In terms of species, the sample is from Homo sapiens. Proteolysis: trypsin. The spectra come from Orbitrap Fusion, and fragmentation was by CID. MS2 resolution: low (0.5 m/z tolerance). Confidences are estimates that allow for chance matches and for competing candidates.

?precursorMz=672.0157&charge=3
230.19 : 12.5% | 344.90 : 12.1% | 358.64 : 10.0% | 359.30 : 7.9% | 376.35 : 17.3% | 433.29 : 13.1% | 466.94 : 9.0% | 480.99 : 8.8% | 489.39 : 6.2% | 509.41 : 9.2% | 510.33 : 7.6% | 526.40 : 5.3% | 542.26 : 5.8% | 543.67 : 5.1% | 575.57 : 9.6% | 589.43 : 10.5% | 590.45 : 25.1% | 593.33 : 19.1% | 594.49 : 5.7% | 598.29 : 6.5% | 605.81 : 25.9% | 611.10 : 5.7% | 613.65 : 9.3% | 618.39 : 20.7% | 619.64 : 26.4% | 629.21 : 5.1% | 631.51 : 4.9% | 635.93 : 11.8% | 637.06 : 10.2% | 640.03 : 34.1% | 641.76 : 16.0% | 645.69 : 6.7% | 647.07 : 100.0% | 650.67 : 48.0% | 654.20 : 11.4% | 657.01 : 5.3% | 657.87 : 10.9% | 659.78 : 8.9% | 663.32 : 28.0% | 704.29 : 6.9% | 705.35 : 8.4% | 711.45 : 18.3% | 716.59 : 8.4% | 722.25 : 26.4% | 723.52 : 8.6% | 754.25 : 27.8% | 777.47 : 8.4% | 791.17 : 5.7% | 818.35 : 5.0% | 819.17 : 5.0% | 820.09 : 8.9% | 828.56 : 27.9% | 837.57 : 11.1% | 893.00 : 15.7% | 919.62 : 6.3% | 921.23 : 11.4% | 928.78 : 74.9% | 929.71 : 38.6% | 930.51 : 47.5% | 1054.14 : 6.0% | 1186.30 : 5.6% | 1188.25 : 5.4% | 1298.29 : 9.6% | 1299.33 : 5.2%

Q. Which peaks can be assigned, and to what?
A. 376.35 y1; 433.29 y2; 593.33 y3; 722.25 y4; 837.57 y5; 828.56 y10++; 716.59 b2; 358.64 b2++; 480.99 b4++; 509.41 b5++; 589.43 b6++; 647.07 b7++; 711.45 b8++; 820.09 b10++; 704.29 y4-H2O; 705.35 y4-NH3; 594.49 y3 13C

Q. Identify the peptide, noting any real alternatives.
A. [TMT6plex]-EK[TMT6plex]PFGC[Carbamidomethyl]DEC[Carbamidomethyl]GK[TMT6plex] (firm)

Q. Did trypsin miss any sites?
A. Zero missed sites.